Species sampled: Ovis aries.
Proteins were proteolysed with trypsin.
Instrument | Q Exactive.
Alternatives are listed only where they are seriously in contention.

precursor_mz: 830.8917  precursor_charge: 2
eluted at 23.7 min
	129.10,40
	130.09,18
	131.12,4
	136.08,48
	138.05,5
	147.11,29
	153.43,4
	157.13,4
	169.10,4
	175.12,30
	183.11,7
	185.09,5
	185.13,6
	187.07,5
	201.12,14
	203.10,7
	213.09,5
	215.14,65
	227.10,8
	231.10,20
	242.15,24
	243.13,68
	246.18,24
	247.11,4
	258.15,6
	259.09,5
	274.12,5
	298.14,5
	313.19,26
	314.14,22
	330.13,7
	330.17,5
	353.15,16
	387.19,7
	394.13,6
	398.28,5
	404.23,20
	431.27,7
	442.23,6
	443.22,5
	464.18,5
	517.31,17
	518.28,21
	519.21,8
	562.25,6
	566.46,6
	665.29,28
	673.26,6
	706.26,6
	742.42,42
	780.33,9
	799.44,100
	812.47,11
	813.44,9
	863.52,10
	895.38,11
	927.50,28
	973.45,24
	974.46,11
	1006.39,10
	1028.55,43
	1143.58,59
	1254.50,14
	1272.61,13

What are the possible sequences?
1. EGTTEDTQGPQLGTAR | very strong, 99%

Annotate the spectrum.
y8 799.44, y11 1143.58, y10 1028.55, y7 742.42, y1 175.12, y9 927.50, y4 404.23, y5 517.31, y12 1272.61, b2 187.07

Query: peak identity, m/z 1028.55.
The signal at m/z 1028.55 corresponds to y10, namely the last 10 residues (TQGPQLGTAR), charge 1+.

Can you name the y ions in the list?
y1, y4, y5, y7, y8, y9, y10, y11 and y12.

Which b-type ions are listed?
b2.